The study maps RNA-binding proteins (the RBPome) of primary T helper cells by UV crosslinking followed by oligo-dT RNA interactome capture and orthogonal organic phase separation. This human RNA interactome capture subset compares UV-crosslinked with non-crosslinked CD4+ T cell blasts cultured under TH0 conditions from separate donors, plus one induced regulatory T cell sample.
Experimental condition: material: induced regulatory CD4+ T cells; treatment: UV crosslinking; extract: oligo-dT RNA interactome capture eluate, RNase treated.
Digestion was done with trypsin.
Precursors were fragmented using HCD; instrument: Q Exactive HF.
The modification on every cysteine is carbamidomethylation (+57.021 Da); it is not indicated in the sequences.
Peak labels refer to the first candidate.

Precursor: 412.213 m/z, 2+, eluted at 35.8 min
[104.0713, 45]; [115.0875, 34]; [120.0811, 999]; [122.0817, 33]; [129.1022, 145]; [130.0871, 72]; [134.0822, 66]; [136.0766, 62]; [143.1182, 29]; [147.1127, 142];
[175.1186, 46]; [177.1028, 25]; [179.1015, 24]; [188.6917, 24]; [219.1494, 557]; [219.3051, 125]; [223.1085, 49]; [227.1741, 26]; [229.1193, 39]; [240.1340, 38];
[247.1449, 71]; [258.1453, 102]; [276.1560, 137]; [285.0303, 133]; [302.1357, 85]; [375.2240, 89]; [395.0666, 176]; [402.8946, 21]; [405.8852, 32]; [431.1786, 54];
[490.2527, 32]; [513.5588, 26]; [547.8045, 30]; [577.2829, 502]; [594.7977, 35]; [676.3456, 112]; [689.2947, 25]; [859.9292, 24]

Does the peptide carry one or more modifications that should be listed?
No modifications to list.

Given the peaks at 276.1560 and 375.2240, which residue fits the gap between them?
The separation is 99.0680, consistent with valine (V) at residue mass 99.0684.

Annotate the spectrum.
imm F = 120.0811, a2 = 219.1494, y5 = 577.2829, y1-18 = 129.1022, y1 = 147.1127, y2 = 276.1560, y6 = 676.3456, y2-18 = 258.1453, y3 = 375.2240, internal VSD = 302.1357, y1-17 = 130.0871, b2 = 247.1449, internal SDVE = 431.1786, internal VE = 229.1193, y4 = 490.2527

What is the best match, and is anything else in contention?
FVSDVEK (confidence 99%)